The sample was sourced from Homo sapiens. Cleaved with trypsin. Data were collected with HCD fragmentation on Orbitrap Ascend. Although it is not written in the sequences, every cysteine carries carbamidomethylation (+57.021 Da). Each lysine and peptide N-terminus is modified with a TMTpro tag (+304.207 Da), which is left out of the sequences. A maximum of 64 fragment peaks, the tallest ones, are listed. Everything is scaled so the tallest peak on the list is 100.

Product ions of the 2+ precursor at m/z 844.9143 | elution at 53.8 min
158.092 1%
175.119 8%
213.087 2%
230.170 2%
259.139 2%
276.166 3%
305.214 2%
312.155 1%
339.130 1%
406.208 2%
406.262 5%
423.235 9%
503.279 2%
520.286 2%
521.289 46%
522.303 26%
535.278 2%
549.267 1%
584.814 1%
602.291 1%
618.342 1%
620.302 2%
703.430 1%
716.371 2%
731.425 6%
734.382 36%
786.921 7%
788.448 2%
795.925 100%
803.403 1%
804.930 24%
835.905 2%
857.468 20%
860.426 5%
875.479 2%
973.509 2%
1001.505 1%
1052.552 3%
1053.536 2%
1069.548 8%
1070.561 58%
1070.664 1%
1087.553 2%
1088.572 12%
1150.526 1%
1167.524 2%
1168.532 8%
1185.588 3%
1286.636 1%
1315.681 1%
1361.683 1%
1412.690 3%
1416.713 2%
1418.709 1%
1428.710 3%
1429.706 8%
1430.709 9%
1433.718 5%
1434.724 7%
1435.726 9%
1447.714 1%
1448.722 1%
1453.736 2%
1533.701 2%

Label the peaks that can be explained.
158.09 is y1-NH3 | 175.12 is y1 | 213.09 is internal-DP | 259.14 is y2-NH3 | 276.17 is y2 | 305.21 is whole tag | 312.16 is internal-PDV | 406.21 is y3-NH3 | 406.26 is b1 | 423.24 is y3 | 503.28 is b2-H2O | 521.29 is b2 | 522.30 is y4 | 618.34 is b3 | 620.30 is y5-NH3 | 703.43 is a4 | 716.37 is y6-H2O | 731.43 is b4 | 734.38 is y6 | 788.45 is b5 | 795.93 is prec-H3PO4 2+ | 803.40 is y7-H3PO4 | 835.91 is prec-H2O 2+ | 857.47 is b6-H3PO4 | 860.43 is y8-H3PO4 | 973.51 is y9-H3PO4 | 1069.55 is b8-H3PO4 | 1070.56 is y10-H3PO4 | 1150.53 is y10-H2O | 1167.52 is b8 | 1168.53 is y10 | 1185.59 is y11-H3PO4 | 1315.68 is b10-H3PO4

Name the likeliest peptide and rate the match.
1) TDPLGS(ph)PDVFTR | 0.99

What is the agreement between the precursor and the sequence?
Expected m/z 844.9144; deviation -0.2 ppm.

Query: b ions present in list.
b1, b2, b3, b4, b5 and b8.

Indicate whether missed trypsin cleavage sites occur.
No, none.

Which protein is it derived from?
Methyl-CpG-binding domain protein 5 (MBD5, Q9P267), residues 241 to 252.